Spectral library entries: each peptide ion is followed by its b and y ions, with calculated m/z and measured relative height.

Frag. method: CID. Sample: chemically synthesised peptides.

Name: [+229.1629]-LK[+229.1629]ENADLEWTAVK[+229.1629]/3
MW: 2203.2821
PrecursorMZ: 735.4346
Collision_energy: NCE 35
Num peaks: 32
343.2543 3 b1
376.2757 24 y1
415.2810 5 b3^2+
417.2578 2 y5^2+
472.3025 4 b4^2+
475.3441 29 y2
481.7791 1 y6^2+
507.8210 3 b5^2+
538.3211 1 y7^2+
546.3813 36 y3
565.3345 94 b6^2+
621.8765 26 b7^2+
631.3531 2 y9^2+
647.4290 40 y4
686.3978 100 b8^2+
688.3746 4 y10^2+
700.5121 9 b2
779.4375 37 b9^2+
829.9614 36 b10^2+
833.5082 29 y5
865.4799 23 b11^2+
915.0141 12 b12^2+
931.5248 5 y12^2+
943.5977 3 b4
962.5508 9 y6
1014.6348 5 b5
1075.6349 20 y7
1129.6617 2 b6
1190.6619 2 y8
1242.7458 2 b7
1371.7885 5 b8
1375.7419 1 y10

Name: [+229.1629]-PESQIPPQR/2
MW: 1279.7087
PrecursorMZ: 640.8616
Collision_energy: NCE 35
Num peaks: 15
303.1775 2 y2
327.2230 2 b1
400.2303 5 y3
456.2656 31 b2
477.7538 3 y8^2+
497.2831 64 y4
543.2976 11 b3
610.3671 25 y5
671.3562 64 b4
738.4257 5 y6
784.4402 100 b5
825.4577 41 y7
881.4930 7 b6
954.5003 5 y8
1106.6044 16 b8

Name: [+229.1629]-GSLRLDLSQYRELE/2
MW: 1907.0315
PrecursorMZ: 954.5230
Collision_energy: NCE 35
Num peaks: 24
374.2237 2 b2
487.3078 3 b3
546.2882 2 y4
600.3509 4 b9^2+
643.4089 6 b4
681.8826 3 b10^2+
709.3515 4 y5
711.3728 2 y11^2+
756.4929 3 b5
759.9331 11 b11^2+
767.9149 3 y12^2+
811.4308 3 y13^2+
824.4544 21 b12^2+
837.4101 3 y6
871.5199 97 b6
880.9965 14 b13^2+
924.4421 22 y7
984.6039 3 b7
1037.5262 100 y8
1071.6360 2 b8
1152.5531 6 y9
1199.6946 5 b9
1265.6372 7 y10
1362.7579 3 b10

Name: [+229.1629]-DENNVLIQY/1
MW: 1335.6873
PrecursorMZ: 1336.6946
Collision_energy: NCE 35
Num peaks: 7
474.2397 3 b2
588.2827 4 b3
702.3256 21 b4
801.3940 47 b5
914.4781 82 b6
1027.5621 100 b7
1155.6207 64 b8

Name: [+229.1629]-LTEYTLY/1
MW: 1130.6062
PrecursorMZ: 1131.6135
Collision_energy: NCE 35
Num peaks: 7
343.2543 5 b1
444.3019 8 b2
573.3445 37 b3
736.4079 48 b4
789.3665 1 y6
837.4556 84 b5
950.5396 100 b6

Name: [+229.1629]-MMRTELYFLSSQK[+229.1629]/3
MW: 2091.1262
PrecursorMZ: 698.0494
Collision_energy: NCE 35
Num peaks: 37
296.1868 1 y3^2+
324.6798 3 b3^2+
361.2107 5 b1
375.2036 5 b4^2+
376.2757 34 y1
439.7249 24 b5^2+
469.7791 2 y6^2+
492.2512 2 b2
496.2669 11 b6^2+
504.3343 23 y2
577.7986 56 b7^2+
591.3663 54 y3
607.8528 3 y8^2+
648.3523 7 b3
651.3328 70 b8^2+
672.3741 6 y9^2+
678.3984 100 y4
707.8749 44 b9^2+
722.8979 2 y10^2+
749.4000 2 b4
751.3909 40 b10^2+
791.4824 30 y5
794.9069 11 b11^2+
800.9484 3 y11^2+
858.9362 26 b12^2+
866.4687 10 y12^2+
878.4426 6 b5
938.5508 19 y6
991.5266 6 b6
1101.6141 5 y7
1154.5900 11 b7
1214.6982 6 y8
1301.6583 9 b8
1343.7408 1 y9
1414.7424 5 b9
1444.7885 1 y10
1501.7744 1 b10

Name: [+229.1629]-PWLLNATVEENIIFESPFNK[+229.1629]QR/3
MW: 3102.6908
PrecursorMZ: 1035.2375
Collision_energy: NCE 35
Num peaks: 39
461.2770 4 y5^2+
509.8034 22 y6^2+
513.3023 39 b2
553.3194 91 y7^2+
617.8407 13 y8^2+
626.3864 61 b3
660.4354 9 y3
739.4704 78 b4
747.9169 39 y10^2+
774.4783 13 y4
804.4590 30 y11^2+
853.5134 57 b5
921.5468 43 y5
924.5505 52 b6
926.0018 57 y13^2+
990.5231 70 y14^2+
1018.5995 78 y6
1025.5981 57 b7
1090.5811 35 y16^2+
1105.6316 70 y7
1124.6665 43 b8
1126.0996 26 y17^2+
1183.1211 30 y18^2+
1234.6742 39 y8
1239.6631 83 y19^2+
1253.7091 35 b9
1296.2052 22 y20^2+
1381.7426 100 y9
1382.7517 100 b10
1389.2449 22 y21^2+
1401.2676 26 b20^2+
1465.2969 39 b21^2+
1494.8267 61 y10
1496.7947 35 b11
1607.9106 4 y11
1609.8788 26 b12
1721.9536 13 y12
1722.9628 22 b13
1999.0739 13 b15

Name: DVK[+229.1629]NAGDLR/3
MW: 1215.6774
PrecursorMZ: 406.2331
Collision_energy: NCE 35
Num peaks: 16
175.1190 9 y1
215.1026 11 b2
230.6293 5 y4^2+
266.1479 1 y5^2+
286.6839 11 b3^2+
288.2030 21 y2
323.1694 12 y6^2+
343.7054 15 b4^2+
379.2239 100 b5^2+
460.2514 78 y4
465.2481 14 b7^2+
501.7983 59 y7^2+
521.7902 9 b8^2+
531.2885 18 y5
572.3605 10 b3
645.3315 7 y6

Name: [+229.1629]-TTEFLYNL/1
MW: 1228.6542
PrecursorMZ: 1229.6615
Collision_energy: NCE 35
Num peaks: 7
432.2656 4 b2
561.3082 36 b3
669.3607 1 y5
708.3766 59 b4
821.4606 98 b5
984.5240 100 b6
1098.5669 69 b7

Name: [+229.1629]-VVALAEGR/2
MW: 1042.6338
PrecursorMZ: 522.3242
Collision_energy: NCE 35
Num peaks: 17
175.1190 32 y1
216.6137 1 y4^2+
232.1404 75 y2
308.6743 1 y6^2+
329.2386 24 b1
358.2085 2 y7^2+
361.1830 6 y3
428.3070 19 b2
432.2201 7 y4
499.3441 38 b3
545.3042 8 y5
612.4282 37 b4
616.3413 17 y6
683.4653 42 b5
715.4097 46 y7
812.5079 100 b6
869.5294 66 b7